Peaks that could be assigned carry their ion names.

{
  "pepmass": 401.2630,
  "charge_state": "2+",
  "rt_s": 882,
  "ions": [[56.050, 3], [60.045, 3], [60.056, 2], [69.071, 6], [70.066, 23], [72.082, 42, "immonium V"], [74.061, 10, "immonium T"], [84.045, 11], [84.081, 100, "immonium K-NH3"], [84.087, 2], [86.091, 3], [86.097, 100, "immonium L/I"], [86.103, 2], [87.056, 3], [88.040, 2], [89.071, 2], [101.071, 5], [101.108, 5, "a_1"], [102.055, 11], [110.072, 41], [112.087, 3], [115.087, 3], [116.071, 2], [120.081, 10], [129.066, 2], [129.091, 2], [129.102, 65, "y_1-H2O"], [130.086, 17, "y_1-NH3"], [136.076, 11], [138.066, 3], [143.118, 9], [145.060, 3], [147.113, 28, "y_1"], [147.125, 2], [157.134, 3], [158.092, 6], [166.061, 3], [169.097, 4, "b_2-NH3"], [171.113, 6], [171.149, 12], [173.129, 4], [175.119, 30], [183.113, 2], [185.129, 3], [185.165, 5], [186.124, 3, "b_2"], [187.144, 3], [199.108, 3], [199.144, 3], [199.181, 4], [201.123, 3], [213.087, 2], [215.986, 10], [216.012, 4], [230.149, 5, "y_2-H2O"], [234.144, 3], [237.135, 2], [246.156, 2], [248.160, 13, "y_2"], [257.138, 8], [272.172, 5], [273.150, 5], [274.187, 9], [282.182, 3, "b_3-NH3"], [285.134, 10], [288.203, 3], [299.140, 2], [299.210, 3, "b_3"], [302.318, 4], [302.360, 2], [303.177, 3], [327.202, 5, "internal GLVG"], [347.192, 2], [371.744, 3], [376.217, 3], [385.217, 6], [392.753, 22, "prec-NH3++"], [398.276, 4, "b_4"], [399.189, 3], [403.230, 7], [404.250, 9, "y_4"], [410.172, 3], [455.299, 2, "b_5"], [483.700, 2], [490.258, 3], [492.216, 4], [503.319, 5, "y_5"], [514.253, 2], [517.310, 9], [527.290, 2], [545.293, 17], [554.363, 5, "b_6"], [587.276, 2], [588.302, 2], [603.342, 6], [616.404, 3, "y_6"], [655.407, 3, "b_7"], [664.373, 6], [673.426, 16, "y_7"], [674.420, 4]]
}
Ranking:
1) KGLVGVTK (confidence 99%)
Modifications: none | Theoretical neutral mass: 800.5120 Da | Precursor mass error: -0.7 ppm | Intensity explained: 53% | Observed mass: 800.511 Da | Residues whose order the peaks leave open: none

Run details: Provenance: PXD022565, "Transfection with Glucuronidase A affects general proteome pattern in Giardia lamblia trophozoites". Derived from Giardia duodenalis assemblage B. Sample conditions: strain: WBC6; material: trophozoites; genotype: wild type (untransfected); medium: modified TYI-S-33. The digest was prepared with trypsin. Instrument: Q Exactive HF (fragmentation by HCD).